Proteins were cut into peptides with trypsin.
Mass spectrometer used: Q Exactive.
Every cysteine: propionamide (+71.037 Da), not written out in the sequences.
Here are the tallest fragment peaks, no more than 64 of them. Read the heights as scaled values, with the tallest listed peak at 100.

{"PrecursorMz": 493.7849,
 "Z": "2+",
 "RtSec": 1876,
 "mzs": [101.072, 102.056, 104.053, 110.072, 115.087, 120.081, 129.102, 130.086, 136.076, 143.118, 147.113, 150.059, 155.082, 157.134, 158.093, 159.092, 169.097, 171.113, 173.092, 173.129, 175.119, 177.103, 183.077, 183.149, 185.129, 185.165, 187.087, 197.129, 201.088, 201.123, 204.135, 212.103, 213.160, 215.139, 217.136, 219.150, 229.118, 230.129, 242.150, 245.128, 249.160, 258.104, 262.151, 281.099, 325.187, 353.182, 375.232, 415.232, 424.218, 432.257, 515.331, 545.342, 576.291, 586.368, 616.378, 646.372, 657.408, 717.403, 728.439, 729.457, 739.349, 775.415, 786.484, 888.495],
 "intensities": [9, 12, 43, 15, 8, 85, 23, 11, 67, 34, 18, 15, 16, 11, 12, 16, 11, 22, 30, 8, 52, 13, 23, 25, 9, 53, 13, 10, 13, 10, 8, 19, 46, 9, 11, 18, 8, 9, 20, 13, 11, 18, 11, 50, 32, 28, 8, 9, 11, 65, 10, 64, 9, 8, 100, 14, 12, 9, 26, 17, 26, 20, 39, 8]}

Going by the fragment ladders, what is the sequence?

The precursor is at m/z 493.7849, its charge is 2+, and its neutral mass is 985.555 Da.

Start at 19.018 (water plus a proton) and follow the y series from the C-terminus:
y1 175.119: +156.101 = R
y2 262.151: +87.032 = S
y3 375.232: +113.081 = L/I
y4 432.257: +57.025 = G
y5 545.342: +113.085 = L/I
y6 616.378: +71.036 = A
y7 729.457: +113.079 = L/I
y8 786.484: +57.027 = G
Remaining mass between the last y ion and MH+: 200.08 = possibly A + E (order not shown)

Reading, N- to C-terminus: (200.08 Da)GLALGLSR (unresolved stretches are given as masses). L is written for L/I.

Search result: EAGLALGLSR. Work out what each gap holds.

200.08: EA, 200.080 by calculation
Total: 985.556 Da calculated, 985.555 Da from the precursor.

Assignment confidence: 99%
Peak annotations:
m/z 175.119: y(1) +R
m/z 262.151: y(2) +S
m/z 375.232: y(3) +L
m/z 432.257: y(4) +G
m/z 545.342: y(5) +L
m/z 616.378: y(6) +A
m/z 729.457: y(7) +L
m/z 786.484: y(8) +G
m/z 201.088: b(2) +EA
m/z 158.093: y(1)-NH3
m/z 245.128: y(2)-NH3
m/z 415.232: y(4)-NH3
m/z 183.077: b(2)-H2O
m/z 353.182: b(4)-H2O
m/z 424.218: b(5)-H2O
m/z 102.056: a(1)
m/z 173.092: a(2)
m/z 242.150: internal AGL